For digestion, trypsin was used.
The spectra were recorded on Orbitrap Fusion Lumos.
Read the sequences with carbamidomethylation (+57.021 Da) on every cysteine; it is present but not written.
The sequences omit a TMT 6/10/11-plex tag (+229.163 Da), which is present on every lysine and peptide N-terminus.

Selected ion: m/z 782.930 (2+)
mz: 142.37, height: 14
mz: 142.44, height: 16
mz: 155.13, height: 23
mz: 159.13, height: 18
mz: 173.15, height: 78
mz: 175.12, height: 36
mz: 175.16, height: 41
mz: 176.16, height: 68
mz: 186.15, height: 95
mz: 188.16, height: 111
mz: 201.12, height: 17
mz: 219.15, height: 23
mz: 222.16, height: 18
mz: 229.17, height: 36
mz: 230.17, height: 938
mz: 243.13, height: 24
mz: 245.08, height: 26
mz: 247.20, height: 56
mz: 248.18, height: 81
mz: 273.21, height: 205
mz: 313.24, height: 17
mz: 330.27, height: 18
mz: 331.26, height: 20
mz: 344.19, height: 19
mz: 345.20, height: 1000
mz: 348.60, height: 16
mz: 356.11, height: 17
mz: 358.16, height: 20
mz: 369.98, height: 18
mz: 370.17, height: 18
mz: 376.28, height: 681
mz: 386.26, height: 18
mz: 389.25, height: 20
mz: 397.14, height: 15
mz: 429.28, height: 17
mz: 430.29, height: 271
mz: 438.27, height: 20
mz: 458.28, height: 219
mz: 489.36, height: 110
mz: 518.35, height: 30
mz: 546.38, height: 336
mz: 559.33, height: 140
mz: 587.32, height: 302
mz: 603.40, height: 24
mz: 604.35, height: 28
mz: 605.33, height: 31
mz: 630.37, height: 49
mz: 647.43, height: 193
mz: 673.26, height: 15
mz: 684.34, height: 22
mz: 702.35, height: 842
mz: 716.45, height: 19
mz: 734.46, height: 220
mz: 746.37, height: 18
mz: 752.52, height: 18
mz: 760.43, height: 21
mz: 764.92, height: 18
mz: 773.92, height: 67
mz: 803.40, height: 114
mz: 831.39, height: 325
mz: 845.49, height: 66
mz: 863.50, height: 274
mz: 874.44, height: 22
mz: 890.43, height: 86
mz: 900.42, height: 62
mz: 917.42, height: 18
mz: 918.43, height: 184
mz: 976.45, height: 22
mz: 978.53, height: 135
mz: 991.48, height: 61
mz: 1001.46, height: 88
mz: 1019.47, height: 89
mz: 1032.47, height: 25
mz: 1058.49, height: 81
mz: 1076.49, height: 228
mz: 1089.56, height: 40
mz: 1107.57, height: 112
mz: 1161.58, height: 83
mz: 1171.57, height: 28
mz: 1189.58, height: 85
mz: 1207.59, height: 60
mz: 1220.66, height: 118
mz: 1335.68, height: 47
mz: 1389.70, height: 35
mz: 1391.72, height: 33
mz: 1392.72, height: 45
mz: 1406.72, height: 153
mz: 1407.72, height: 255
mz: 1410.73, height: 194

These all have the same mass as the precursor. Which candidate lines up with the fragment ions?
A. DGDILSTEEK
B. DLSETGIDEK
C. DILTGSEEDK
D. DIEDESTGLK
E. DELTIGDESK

Final answer: D, DIEDESTGLK. b and y ion matches: 4 for A, 6 for B, 6 for C, 18 for D and 6 for E.

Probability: 99%
Annotated peaks: y1 at 376.28; y2 at 489.36; y3 at 546.38; y4 at 647.43; y5 at 734.46; y6 at 863.50; y7 at 978.53; y8 at 1107.57; y9 at 1220.66; b1 at 345.20; b2 at 458.28; b3 at 587.32; b4 at 702.35; b5 at 831.39; b6 at 918.43; b7 at 1019.47; b8 at 1076.49; b9 at 1189.58; y5-H2O at 716.45; y6-H2O at 845.49; y8-H2O at 1089.56; b4-H2O at 684.34; b6-H2O at 900.42; b7-H2O at 1001.46; b8-H2O at 1058.49; b9-H2O at 1171.57; a2 at 430.29; a3 at 559.33; a5 at 803.40; a6 at 890.43; a7 at 991.48; a9 at 1161.58; p-H2O 2+ at 773.92; IE internal at 243.13; ED internal at 245.08; IED internal at 358.16; whole tag at 230.17